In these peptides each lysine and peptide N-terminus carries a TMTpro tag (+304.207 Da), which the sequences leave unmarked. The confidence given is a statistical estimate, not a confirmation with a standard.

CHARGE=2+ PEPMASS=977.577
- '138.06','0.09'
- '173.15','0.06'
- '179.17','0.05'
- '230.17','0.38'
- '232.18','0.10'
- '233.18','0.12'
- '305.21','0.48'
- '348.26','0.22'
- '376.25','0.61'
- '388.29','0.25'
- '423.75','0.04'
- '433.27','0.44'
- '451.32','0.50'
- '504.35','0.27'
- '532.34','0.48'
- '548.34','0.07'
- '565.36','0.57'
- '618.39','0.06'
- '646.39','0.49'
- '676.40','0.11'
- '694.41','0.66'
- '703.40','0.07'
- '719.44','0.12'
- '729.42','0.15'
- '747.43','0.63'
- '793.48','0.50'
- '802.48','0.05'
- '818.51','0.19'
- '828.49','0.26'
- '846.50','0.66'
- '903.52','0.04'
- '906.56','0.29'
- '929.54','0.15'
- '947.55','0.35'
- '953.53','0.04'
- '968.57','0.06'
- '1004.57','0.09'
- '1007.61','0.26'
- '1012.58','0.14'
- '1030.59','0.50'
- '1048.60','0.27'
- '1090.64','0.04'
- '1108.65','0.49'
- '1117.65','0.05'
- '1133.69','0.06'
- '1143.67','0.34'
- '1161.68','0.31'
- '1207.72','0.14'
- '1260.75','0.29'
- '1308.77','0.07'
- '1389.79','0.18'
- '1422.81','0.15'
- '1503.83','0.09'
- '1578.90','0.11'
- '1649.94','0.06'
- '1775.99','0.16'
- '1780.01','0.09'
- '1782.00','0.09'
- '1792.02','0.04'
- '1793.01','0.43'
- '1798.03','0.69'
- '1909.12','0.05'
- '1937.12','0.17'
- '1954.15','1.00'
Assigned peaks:
* 451.32 = y1+ +K
* 565.36 = y2+ +N
* 694.41 = y3+ +E
* 793.48 = y4+ +V
* 906.56 = y5+ +L
* 1007.61 = y6+ +T
* 1108.65 = y7+ +T
* 1207.72 = y8+ +V
* 1308.77 = y9+ +T
* 1422.81 = y10+ +N
* 1578.90 = y12+ +GV
* 376.25 = b1+ +A
* 433.27 = b2+ +G
* 532.34 = b3+ +V
* 646.39 = b4+ +N
* 747.43 = b5+ +T
* 846.50 = b6+ +V
* 947.55 = b7+ +T
* 1048.60 = b8+ +T
* 1161.68 = b9+ +L
* 1260.75 = b10+ +V
* 1389.79 = b11+ +E
* 1503.83 = b12+ +N
* 548.34 = y2-NH3+
* 676.40 = y3-H2O+
* 1090.64 = y7-H2O+
* 729.42 = b5-H2O+
* 828.49 = b6-H2O+
* 929.54 = b7-H2O+
* 1030.59 = b8-H2O+
* 1143.67 = b9-H2O+
* 348.26 = a1+
* 504.35 = a3+
* 618.39 = a4+
* 719.44 = a5+
* 818.51 = a6+
* 1133.69 = a9+
* 968.57 = p-H2O++
* 1954.15 = p+
* 305.21 = intact tag
Suggested sequence: AGVNTVTTLVENK (prob. 99%)
Mods: only the fixed ones | Calculated mass: 1953.1392 Da | Share of listed intensity explained: 79% | Bonds covered: 12 of 12 | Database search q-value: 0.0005 | Taxon: Homo sapiens | Observed mass: 1953.139 Da

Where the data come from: The sample derives from Homo sapiens. Proteins were cut into peptides with trypsin. Instrument | Q Exactive HF-X. The peak lists were processed by MaxQuant, which moves fragments of known charge to their 1+ m/z.